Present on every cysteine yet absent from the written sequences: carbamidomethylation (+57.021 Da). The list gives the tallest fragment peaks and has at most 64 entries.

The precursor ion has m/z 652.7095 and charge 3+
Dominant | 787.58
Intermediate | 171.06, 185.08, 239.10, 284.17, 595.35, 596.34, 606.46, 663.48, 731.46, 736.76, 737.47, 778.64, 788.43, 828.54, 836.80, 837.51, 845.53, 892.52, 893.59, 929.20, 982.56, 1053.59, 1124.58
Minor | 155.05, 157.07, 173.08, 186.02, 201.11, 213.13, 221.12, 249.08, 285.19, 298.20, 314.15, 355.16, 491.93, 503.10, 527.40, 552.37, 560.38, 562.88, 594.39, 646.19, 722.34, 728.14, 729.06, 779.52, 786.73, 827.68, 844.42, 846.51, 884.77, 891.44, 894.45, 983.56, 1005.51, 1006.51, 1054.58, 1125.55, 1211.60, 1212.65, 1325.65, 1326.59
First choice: VALVTFNSAAHNK[Label:13C(6)15N(2)]PSLIR[Label:13C(6)15N(4)]
Confidence: 99%
PTMs: a heavy SILAC label on K13 and a heavy SILAC label on R18; Mass error: -0.2 ppm; Intensity explained: 68%; Protein match: Cullin-associated NEDD8-dissociated protein 1 (CAND1, Q86VP6); Protein positions: 1025-1042; Taxon: Homo sapiens
Identified fragments:
171.06  b2
185.08  y1
284.17  b3
298.20  y2
491.93  y8++ or y13+++
527.40  y9++
562.88  y10++
595.35  y5
596.34  y5 isotope
606.46  y11++
663.48  y12++
731.46  y6
736.76  y13++
778.64  y14-H2O++
787.58  y14++
836.80  y15++
845.53  y7
846.51  y7 isotope
893.59  y16++
929.20  y17++
982.56  y8
983.56  y8 isotope
1053.59  y9
1054.58  y9 isotope
1124.58  y10
1125.55  y10 isotope
1211.60  y11
1212.65  y11 isotope
1325.65  y12
1326.59  y12 isotope

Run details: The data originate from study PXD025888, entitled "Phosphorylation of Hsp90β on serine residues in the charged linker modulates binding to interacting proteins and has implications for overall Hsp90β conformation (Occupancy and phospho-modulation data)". The material is from Homo sapiens. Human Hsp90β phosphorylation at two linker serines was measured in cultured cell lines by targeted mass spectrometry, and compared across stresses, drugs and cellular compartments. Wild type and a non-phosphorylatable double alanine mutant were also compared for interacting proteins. The data come from Orbitrap Fusion. MS2 resolution: low (0.5 m/z tolerance).